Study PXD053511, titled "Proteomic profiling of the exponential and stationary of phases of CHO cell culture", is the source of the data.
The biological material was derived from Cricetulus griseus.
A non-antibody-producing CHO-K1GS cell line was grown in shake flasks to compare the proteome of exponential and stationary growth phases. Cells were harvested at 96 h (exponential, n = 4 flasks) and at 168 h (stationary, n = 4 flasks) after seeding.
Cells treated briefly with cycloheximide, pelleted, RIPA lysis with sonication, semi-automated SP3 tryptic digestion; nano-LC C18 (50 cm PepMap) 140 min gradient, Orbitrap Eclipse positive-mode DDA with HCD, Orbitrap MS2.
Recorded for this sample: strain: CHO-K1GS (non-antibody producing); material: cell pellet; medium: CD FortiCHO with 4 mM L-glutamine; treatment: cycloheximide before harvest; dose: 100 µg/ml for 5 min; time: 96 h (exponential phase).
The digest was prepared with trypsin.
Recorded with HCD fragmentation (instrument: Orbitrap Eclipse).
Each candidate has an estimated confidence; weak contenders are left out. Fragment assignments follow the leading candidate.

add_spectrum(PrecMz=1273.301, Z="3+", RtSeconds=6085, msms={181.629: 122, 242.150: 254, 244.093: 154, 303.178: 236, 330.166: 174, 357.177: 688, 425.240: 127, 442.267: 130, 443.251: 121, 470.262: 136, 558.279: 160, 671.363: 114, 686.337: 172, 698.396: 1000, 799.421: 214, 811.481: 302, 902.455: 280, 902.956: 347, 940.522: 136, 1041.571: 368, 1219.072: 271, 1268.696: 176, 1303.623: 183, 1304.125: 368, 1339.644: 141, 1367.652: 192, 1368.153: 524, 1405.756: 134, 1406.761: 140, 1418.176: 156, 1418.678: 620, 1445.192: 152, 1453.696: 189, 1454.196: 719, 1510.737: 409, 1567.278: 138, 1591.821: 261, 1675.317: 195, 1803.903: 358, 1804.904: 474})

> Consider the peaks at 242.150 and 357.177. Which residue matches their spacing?
The peaks are 115.027 apart, matching aspartate (D) with residue mass 115.027.

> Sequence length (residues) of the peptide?
Length: 37 residues.

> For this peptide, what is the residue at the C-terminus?
R (arginine).

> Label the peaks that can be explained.
y(3) = 303.178 | y(7) = 698.396 | y(8) = 811.481 | y(9) = 940.522 | y(10) = 1041.571 | y(12) = 1268.696 | y(13) = 1405.756 | y(15) = 1591.821 | y(17) = 1803.903 | y(17)++ = 902.455 | y(25)++ = 1303.623 | y(27)++ = 1367.652 | y(28)++ = 1418.176 | y(29)++ = 1453.696 | b(2) = 242.150 | b(3) = 357.177 | b(4) = 470.262 | b(6) = 686.337 | b(7) = 799.421 | y(29)-NH3++ = 1445.192 | a(4) = 442.267 | int(QD) = 244.093 | int(ISE) = 330.166 | int(ISEL) = 443.251 | y(17)++ isotope = 902.956 | y(25)++ isotope = 1304.125 | y(27)++ isotope = 1368.153 | y(13) isotope = 1406.761 | y(17) isotope = 1804.904

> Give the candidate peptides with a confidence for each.
LQDISELLATGAGLSESEAEPDGEHNITELPQAVAGR (confidence 0.99)

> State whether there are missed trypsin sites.
No missed sites.

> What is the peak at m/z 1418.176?
Ion: y(28)++. m/z: 1418.176. Corresponds to the last 28 residues (TGAGLSESEAEPDGEHNITELPQAVAGR), charge 2+.

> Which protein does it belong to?
Peter pan homolog (LOC100772531, A0A8C2M7D9), residues 224 to 260; the same sequence is also encoded elsewhere (other genes: 1).

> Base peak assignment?
m/z 698.396 is y(7): the last 7 residues (PQAVAGR), charge 1+.